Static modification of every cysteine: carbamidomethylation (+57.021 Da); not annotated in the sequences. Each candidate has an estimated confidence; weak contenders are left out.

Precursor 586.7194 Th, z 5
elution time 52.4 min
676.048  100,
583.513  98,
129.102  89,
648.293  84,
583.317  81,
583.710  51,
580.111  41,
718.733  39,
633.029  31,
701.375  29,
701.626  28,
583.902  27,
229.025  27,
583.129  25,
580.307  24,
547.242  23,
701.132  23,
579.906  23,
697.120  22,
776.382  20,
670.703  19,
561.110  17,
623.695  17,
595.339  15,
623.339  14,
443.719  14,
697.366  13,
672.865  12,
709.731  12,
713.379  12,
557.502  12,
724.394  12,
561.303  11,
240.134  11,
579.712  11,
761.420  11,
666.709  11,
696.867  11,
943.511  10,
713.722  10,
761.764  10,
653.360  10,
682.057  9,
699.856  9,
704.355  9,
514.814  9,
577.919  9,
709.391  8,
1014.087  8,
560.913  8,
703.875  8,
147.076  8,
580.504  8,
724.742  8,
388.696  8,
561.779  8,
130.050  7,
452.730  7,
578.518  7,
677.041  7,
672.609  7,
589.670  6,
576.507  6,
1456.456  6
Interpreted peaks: 547.242 (y4); 648.293 (y5 +T); 776.382 (y6 +K); 388.696 (y6^2); 452.730 (y7^2 +Q); 595.339 (b16^3); 633.029 (b17^3 +I); 676.048 (b18^3 +E); 718.733 (b19^3 +Q); 761.420 (b20^3 +K); 130.050 (y1-H2O); 443.719 (y7-H2O^2); 583.129 (precursor-H2O^5); 583.317 (precursor-NH3^5); 583.513 (precursor-NH3^5+i); 583.710 (precursor-NH3^5+2i)
Candidate: KNVVGARRSSWRVISSIEQKTERNE - 0.90
PTMs: none | Formula: C123H209N43O40 | Mass error: -1.2 ppm | Share of listed intensity explained: 46% | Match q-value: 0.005

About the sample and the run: The sample was obtained from Homo sapiens. Sample details: material: frontal cortex; clinical group: Alzheimer's disease. Digestion was done with Lys-N. The instrument was Orbitrap Eclipse, and the fragmentation method was HCD.